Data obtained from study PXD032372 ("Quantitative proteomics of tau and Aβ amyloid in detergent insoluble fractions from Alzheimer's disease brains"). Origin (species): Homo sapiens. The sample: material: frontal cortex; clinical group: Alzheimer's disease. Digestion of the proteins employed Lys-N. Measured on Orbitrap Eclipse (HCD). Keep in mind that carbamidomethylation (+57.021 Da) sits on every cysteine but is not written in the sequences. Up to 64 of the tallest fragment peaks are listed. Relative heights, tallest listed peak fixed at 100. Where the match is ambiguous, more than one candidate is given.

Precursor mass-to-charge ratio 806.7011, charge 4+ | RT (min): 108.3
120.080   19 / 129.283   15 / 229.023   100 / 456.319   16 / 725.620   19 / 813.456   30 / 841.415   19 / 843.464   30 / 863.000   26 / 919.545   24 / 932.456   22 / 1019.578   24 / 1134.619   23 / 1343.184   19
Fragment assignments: y14++ = 813.456; y15++ +V = 863.000; y16++ +L = 919.545; y18++ +AE = 1019.578; y20++ +TE = 1134.619; b9 = 843.464; b3-H2O++ = 120.080
Proposed peptides:
1. KGAASSVLELTEAELVTAEAVRSVWQRILP [low, 60%]
Precursor neutral mass: 3222.775 Da